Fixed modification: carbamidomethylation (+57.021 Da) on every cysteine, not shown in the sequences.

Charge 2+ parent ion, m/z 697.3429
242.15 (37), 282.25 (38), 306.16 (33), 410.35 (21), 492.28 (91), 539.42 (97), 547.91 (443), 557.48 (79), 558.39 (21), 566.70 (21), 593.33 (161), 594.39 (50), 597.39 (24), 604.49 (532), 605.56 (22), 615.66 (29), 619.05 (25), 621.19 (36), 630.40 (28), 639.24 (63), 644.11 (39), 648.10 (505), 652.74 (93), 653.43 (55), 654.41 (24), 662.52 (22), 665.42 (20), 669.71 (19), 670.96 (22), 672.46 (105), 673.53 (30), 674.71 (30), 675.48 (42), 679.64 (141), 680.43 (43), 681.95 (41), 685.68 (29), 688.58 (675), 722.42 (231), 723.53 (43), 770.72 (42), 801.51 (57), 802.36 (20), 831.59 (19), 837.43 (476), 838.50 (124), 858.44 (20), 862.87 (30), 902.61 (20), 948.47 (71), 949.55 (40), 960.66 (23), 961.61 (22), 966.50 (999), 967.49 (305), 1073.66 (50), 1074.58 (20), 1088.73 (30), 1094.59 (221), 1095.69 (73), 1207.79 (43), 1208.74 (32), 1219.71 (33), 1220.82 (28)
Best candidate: VSLKEDETWMR
Estimated confidence: 0.99
Chemical formula: C60H96N16O20S | Theoretical neutral mass: 1392.6708 Da | Precursor error: +0.4 ppm | Matched intensity: 83% | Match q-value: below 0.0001 | Protein's organism: Staphylococcus aureus | Residues the ladder does not order: none
Ions assigned:
242.15 37 ?
282.25 38 b3-18
306.16 33 y2
410.35 21 b4-18
492.28 91 y3
539.42 97 b5-18
547.91 443 y8^2+
557.48 79 b5
558.39 21 b5 M+1
566.70 21 ?
593.33 161 y4
594.39 50 y4 M+1
597.39 24 ?
604.49 532 y9^2+
605.56 22 ?
615.66 29 ?
619.05 25 ?
621.19 36 ?
630.40 28 ?
639.24 63 ?
644.11 39 ?
648.10 505 y10^2+
652.74 93 ?
653.43 55 ?
654.41 24 ?
662.52 22 ?
665.42 20 ?
669.71 19 ?
670.96 22 ?
672.46 105 b6
673.53 30 b6 M+1
674.71 30 ?
675.48 42 ?
679.64 141 ?
680.43 43 ?
681.95 41 ?
685.68 29 ?
688.58 675 precursor-18^2+
722.42 231 y5
723.53 43 y5 M+1
770.72 42 ?
801.51 57 b7
802.36 20 b7 M+1
831.59 19 ?
837.43 476 y6
838.50 124 y6 M+1
858.44 20 ?
862.87 30 ?
902.61 20 b8
948.47 71 y7-18
949.55 40 ?
960.66 23 ?
961.61 22 ?
966.50 999 y7
967.49 305 y7 M+1
1073.66 50 ?
1074.58 20 ?
1088.73 30 b9
1094.59 221 y8
1095.69 73 y8 M+1
1207.79 43 y9
1208.74 32 y9 M+1
1219.71 33 b10
1220.82 28 b10 M+1

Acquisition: Species: Staphylococcus aureus subsp. aureus str. Newman. The sample: strain: Newman; material: cells; medium: chemically defined medium without methionine; treatment: methionine addition after methionine deprivation; dose: 10 mM methionine; time: 240 min after methionine addition; method: Orbitrap Elite, label-free. Enzyme used for proteolysis: trypsin. Tandem mass spectra were obtained by CID. Fragment tolerance: 0.5 m/z.